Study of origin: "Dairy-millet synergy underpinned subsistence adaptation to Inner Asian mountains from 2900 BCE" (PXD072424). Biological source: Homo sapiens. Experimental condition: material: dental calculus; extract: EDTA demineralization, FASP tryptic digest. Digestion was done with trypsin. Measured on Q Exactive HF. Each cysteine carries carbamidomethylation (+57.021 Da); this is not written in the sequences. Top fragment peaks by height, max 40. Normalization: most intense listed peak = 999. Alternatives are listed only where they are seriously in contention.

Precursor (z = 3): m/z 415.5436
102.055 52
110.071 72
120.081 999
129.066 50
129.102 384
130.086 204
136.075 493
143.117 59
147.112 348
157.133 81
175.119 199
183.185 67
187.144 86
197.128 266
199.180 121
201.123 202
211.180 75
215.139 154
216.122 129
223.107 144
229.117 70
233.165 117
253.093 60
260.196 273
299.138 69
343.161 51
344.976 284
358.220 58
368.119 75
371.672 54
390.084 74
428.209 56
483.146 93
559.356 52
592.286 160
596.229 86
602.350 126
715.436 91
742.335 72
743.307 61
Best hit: ELFLDHN(+0.98)DLK
Confidence: moderate, 70%
Close rivals: another sequence or form (very low, 30%)
Precursor neutral mass: 1243.609 Da
Matched peaks: y(1) at 147.11, y(2) at 260.20, y(6) at 742.34, y(6)++ at 371.67, y(7)++ at 428.21, y(1)-H2O at 129.10, y(1)-NH3 at 130.09, a(1) at 102.06, a(2) at 215.14, internal DHN(+0.98) at 368.12, internal DHN(+0.98)D at 483.15, imm. H at 110.07, imm. F at 120.08